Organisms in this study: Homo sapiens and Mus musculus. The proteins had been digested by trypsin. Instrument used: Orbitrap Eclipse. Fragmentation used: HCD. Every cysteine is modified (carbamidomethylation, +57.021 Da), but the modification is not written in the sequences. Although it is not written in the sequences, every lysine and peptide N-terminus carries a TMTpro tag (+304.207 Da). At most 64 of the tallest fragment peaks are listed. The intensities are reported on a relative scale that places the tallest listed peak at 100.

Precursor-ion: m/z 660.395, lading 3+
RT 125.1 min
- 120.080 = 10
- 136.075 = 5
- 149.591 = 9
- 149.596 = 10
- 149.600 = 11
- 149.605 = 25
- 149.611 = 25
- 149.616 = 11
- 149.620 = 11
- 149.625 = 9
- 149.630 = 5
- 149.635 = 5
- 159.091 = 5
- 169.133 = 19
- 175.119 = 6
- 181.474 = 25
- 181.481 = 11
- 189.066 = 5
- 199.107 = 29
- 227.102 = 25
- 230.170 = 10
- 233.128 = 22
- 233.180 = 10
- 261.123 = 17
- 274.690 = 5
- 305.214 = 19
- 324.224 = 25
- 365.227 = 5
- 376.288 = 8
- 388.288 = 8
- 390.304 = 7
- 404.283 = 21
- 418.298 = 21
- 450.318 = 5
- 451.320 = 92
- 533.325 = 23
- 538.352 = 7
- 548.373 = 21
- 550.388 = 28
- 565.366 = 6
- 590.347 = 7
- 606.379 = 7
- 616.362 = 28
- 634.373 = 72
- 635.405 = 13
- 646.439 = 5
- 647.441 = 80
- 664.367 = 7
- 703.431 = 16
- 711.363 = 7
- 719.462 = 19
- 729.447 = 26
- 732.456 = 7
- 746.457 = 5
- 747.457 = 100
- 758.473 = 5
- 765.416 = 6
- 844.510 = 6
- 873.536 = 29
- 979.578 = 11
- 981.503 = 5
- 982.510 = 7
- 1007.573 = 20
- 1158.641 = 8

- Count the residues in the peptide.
  12 residues long.

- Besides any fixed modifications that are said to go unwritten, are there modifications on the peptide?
  The answer is no.

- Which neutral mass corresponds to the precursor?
  1978.163 Da, found by subtracting 1.00728 from the m/z and multiplying the difference by 3.

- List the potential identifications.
  VETLPYVPEPVK
Posterior probability: 0.99

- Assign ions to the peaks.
  136.075  Y immonium
199.107  internal-PE-CO
227.102  internal-PE
233.128  internal-PY-CO
261.123  internal-PY
305.214  whole tag
324.224  y3++
376.288  a1+
404.283  b1+
451.320  y1+
533.325  b2+
550.388  y2+
606.379  a3+
616.362  b3-H2O+
634.373  b3+
647.441  y3+
719.462  a4+
729.447  b4-H2O+
747.457  b4+
758.473  y4-H2O+
844.510  b5+
873.536  y5+
979.578  a6+
1007.573  b6+

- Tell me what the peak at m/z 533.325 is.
  The ion at m/z 533.325 is b2+, corresponding to the first 2 residues (VE), charge 1+.

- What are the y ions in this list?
  y1, y2, y3 and y5.

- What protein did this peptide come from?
  Protein ELYS (Ahctf1, Q8CJF7, Mus musculus), residues 1650 to 1661.

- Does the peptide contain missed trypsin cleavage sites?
  No.